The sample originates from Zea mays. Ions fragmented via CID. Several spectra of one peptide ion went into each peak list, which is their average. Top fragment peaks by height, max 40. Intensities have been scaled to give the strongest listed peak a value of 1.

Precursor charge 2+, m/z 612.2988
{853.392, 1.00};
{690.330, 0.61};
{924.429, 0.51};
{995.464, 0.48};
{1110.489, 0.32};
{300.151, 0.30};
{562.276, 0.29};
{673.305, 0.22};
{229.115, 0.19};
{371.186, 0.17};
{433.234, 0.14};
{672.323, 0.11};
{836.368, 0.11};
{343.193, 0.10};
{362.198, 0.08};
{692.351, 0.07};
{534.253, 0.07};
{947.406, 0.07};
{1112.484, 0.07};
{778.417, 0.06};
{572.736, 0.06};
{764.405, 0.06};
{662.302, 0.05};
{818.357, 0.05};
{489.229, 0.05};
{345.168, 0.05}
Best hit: LDAAYQEAQSK (near certain, 99%)
Modified residues: none | Chemical formula: C52H82N14O20 | Matched intensity: 91% | Stretches of unproven order: Q9-K11
Peak annotations: 362.20 y3 | 433.23 y4 | 562.28 y5 | 690.33 y6 | 853.39 y7 | 924.43 y8 | 995.46 y9 | 1110.49 y10 | 229.12 b2 | 300.15 b3 | 371.19 b4 | 534.25 b5 | 662.30 b6 | 345.17 y3-NH3 | 672.32 y6-H2O | 673.31 y6-NH3 | 836.37 y7-NH3 | 489.23 y9-H2O^2 | 343.19 a4